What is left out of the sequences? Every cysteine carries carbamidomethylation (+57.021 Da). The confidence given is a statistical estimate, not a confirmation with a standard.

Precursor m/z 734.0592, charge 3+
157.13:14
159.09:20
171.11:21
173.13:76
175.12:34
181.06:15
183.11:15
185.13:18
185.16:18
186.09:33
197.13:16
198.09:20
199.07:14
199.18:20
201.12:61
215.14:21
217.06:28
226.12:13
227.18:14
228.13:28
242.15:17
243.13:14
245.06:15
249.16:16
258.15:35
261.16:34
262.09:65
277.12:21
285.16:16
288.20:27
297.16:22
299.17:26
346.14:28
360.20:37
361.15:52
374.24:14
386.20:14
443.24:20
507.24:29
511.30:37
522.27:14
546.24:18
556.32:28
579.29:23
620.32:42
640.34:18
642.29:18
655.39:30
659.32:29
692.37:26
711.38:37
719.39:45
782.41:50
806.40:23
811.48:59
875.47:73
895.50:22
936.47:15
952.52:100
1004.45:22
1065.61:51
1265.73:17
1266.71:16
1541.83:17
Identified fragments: y(2) 261.16, y(3) 374.24, y(4) 511.30, y(5) 640.34, y(6) 711.38, y(7) 782.41, y(8) 895.50, y(9) 952.52, y(10) 1065.61, y(12) 1265.73, y(14) 1541.83, b(2) 262.09, b(3) 361.15, b(5) 546.24, b(6) 659.32, b(2)-CH4SO 198.09, b(2)-NH3 245.06, b(3)-CH4SO 297.16, b(6)-NH3 642.29, b(9)-H2O 1004.45, internal-GLA 242.15, internal-VGQ 285.16, internal-GQI 299.17
Top hit: M[+15.9949]NVGQIFESLLGLAAEHLNK
Chance of being right: 99%
PTMs: oxidation on M1; Molecular formula: C97H158N26O30S; Mass error: +9.1 ppm; Intensity explained: 39%; Bond coverage: 14 of 19

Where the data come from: The enzyme used for digestion was trypsin. The instrument in this experiment was Q Exactive.